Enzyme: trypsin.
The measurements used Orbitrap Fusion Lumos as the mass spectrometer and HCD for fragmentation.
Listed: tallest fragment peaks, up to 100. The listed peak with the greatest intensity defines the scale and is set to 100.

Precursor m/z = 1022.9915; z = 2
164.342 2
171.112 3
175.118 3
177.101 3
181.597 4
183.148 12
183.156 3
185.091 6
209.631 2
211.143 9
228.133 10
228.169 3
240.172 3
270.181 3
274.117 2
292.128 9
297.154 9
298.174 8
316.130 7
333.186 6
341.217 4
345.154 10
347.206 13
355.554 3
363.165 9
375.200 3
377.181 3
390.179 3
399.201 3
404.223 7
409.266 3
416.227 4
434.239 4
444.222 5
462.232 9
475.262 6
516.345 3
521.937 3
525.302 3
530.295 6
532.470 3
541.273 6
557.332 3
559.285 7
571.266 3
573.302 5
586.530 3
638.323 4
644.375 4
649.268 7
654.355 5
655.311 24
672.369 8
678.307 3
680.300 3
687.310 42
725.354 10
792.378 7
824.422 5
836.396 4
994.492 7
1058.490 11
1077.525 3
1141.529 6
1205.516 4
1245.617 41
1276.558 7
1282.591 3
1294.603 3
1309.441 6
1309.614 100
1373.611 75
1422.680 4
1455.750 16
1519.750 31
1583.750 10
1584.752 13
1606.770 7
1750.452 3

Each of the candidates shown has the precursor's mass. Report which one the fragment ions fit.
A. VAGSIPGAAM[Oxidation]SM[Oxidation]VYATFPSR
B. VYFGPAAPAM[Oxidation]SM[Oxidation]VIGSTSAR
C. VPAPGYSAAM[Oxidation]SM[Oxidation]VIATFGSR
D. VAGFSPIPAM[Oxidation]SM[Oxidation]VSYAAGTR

It is D, VAGFSPIPAM[Oxidation]SM[Oxidation]VSYAAGTR.

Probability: 99%
Fragment annotation:
y1+ +R: 175.118
y3+ +GT: 333.186
y4+ +A: 404.223
y5+ +A: 475.262
y6+ +Y: 638.323
y7+ +S: 725.354
y8+ +V: 824.422
y10+ +SM[Oxidation]: 1058.490
y11+ +M[Oxidation]: 1205.516
y12+ +A: 1276.558
y13+ +P: 1373.611
y13++: 687.310
y15+ +PI: 1583.750
y15++: 792.378
b2+ +VA: 171.112
b3+ +G: 228.133
b4+ +F: 375.200
b5+ +S: 462.232
b6+ +P: 559.285
b7+ +I: 672.369
y10-CH4SO+: 994.492
y11-CH4SO+: 1141.529
y13-CH4SO+: 1309.614
y13-CH4SO++: 655.311
y13-H2O++: 678.307
y15-CH4SO+: 1519.750
b5-H2O+: 444.222
b6-H2O+: 541.273
b7-H2O+: 654.355
a4+: 347.206
a5+: 434.239
a7+: 644.375
int. GFS-H2O: 274.117
int. GFS: 292.128
int. SPI: 298.174
int. PAM[Oxidation]: 316.130
int. AGFS: 363.165
int. PAM[Oxidation]SM[Oxidation]V: 649.268
y15+ M+1: 1584.752